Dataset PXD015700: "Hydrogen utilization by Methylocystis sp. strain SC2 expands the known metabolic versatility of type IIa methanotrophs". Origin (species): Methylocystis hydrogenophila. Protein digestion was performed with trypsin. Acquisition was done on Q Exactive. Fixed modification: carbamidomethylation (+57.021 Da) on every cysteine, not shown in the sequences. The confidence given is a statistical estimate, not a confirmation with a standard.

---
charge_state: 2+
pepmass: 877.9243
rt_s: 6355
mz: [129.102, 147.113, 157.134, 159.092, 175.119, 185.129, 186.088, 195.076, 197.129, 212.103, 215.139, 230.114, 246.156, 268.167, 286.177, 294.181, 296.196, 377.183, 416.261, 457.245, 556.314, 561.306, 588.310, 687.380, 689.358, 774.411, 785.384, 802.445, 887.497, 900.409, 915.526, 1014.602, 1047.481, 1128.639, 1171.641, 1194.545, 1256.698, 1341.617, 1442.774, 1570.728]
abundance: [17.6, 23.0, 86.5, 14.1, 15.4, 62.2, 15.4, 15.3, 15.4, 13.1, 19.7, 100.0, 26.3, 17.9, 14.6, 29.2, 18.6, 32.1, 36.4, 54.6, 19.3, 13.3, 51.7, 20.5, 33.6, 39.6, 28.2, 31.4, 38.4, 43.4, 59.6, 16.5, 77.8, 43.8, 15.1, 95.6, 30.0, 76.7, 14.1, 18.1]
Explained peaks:
m/z 147.113: y1+ +K
m/z 294.181: y2+ +F
m/z 457.245: y3+ +Y
m/z 556.314: y4+ +V
m/z 785.384: y6+ +ND
m/z 900.409: y7+ +D
m/z 1047.481: y8+ +F
m/z 1194.545: y9+ +F
m/z 1341.617: y10+ +F
m/z 1570.728: y12+ +TQ
m/z 185.129: b2+ +AI
m/z 286.177: b3+ +T
m/z 561.306: b5+ +QF
m/z 129.102: y1-H2O+
m/z 268.167: b3-H2O+
m/z 157.134: a2+
m/z 197.129: internal IT-H2O
m/z 212.103: internal TQ-H2O
m/z 215.139: internal IT
m/z 230.114: internal TQ
m/z 377.183: internal TQF
Ranked matches:
#1 AITQFFFDNDVYFK (prob. 99%)
Modified residues: none
Mass error: -0.6 ppm
Explained intensity: 62%
Bond coverage: 11 of 13
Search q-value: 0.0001
Source protein: Methylenetetrahydrofolate reductase (metF, A0ABX6ELJ8)
Location: 178-191
Precursor neutral mass: 1753.834 Da
Residues whose order the peaks leave open: A1-I2, N9-D10